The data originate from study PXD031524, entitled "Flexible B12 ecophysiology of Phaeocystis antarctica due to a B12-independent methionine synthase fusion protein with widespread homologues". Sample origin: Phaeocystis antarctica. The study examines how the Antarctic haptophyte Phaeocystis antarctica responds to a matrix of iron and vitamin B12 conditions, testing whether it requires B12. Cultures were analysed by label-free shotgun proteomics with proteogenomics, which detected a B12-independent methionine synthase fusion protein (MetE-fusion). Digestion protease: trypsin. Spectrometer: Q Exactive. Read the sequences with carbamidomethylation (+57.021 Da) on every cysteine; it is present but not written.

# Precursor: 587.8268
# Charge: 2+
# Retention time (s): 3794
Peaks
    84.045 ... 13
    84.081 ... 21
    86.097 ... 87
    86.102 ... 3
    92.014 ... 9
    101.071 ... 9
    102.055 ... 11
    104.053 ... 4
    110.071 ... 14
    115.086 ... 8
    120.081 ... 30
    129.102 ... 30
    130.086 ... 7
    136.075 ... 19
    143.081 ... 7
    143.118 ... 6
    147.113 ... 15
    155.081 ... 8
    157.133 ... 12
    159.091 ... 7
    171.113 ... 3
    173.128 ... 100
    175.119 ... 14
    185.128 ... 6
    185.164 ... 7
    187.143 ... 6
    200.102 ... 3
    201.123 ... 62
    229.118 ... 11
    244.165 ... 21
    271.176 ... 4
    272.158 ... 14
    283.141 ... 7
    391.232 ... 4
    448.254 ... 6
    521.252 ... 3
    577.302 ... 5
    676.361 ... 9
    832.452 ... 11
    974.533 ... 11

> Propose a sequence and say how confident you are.
SIAAGVVEGFPK 99%

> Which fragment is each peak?
84.045 [imm. E-H2O], 84.081 [imm. K-NH3], 86.097 [imm. L/I], 102.055 [imm. E], 115.086 [AA-CO internal], 120.081 [imm. F], 129.102 [y1-H2O], 130.086 [y1-NH3], 143.081 [AA internal], 147.113 [y1], 157.133 [IA-CO internal], 173.128 [a2], 185.128 [IA internal], 200.102 [AAG internal], 201.123 [b2], 229.118 [VE internal], 244.165 [y2], 272.158 [b3], 391.232 [y3], 448.254 [y4], 577.302 [y5], 676.361 [y6], 832.452 [y8], 974.533 [y10]